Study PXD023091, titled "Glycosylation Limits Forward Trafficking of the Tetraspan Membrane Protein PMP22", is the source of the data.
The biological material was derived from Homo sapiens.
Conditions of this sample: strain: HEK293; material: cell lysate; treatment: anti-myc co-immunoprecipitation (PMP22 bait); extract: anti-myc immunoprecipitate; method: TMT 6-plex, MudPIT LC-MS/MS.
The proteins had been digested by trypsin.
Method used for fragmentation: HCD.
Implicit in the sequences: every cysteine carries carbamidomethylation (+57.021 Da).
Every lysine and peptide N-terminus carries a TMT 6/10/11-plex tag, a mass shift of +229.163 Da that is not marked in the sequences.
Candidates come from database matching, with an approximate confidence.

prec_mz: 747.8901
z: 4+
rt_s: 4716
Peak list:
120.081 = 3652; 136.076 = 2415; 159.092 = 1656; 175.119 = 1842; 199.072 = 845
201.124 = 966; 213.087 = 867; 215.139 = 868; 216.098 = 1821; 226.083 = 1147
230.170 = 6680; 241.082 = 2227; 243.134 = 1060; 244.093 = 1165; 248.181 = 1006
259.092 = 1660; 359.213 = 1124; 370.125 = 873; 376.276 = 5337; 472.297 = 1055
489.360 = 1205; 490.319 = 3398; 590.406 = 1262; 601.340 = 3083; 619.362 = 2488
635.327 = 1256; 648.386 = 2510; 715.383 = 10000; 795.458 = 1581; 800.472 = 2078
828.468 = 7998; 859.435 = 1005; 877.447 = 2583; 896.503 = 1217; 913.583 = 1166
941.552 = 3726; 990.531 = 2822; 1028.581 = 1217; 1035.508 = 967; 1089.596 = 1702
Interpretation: ELENLLSQEEEENIVLEEENK (firm)
Calculated mass: 2987.5229 Da; Share of listed intensity explained: 73%; Protein: Golgin subfamily B member 1 (GOLGB1, Q14789)
Annotated peaks: y1 at 376.28; y2 at 490.32; y3 at 619.36; y5 at 877.45; y6 at 990.53; y7 at 1089.60; b1 at 359.21; b2 at 472.30; b3 at 601.34; b4 at 715.38; b5 at 828.47; b6 at 941.55; b7 at 1028.58; y5-18 at 859.44; a5 at 800.47; LS internal at 201.12; LE-28 internal at 215.14; SQ internal at 216.10; EN-18 internal at 226.08; EE-18 internal at 241.08; LE internal at 243.13; EN internal at 244.09; EE internal at 259.09; intact tag at 230.17